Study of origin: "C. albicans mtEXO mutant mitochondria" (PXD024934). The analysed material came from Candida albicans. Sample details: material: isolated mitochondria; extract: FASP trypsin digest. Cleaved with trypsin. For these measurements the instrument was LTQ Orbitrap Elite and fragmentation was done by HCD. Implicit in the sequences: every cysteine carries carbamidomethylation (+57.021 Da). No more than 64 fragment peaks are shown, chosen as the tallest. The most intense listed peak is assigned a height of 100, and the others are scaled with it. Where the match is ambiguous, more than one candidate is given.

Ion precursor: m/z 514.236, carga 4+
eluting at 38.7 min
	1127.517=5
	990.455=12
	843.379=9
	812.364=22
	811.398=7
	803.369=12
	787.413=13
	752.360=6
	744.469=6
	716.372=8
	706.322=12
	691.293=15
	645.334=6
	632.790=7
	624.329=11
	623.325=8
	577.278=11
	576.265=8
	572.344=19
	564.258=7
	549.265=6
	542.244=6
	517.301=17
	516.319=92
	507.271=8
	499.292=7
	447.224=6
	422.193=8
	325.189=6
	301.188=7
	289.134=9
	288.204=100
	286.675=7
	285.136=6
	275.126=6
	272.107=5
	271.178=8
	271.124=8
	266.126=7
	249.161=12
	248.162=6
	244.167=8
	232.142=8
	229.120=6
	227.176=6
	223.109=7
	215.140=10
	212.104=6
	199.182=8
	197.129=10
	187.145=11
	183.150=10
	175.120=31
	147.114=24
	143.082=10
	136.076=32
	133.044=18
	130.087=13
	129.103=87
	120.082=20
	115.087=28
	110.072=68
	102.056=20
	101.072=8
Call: AACKPFDHHFHECIER 98%
Share of listed intensity explained: 29%
Backbone bonds with an ion: 9 of 15
Source protein: Cytochrome b-c1 complex subunit 6, mitochondrial (QCR6, A0A1D8PJT8)
Protein positions: 77-92
Residues whose order the peaks leave open: C3-K4, P5-D7, C13-E15
Fragment annotation: Imm-E (102.056), Imm-H (110.072), a2+ (115.087), Imm-F (120.082), Imm-C(cam) (133.044), b2+ (143.082), y1+ (175.120), y6++ (422.193), y8++ (564.258), y4+ (577.278), y9++ (632.790), y5+ (706.322), y12++ (812.364), y6+ (843.379), y7+ (990.455), y8+ (1127.517)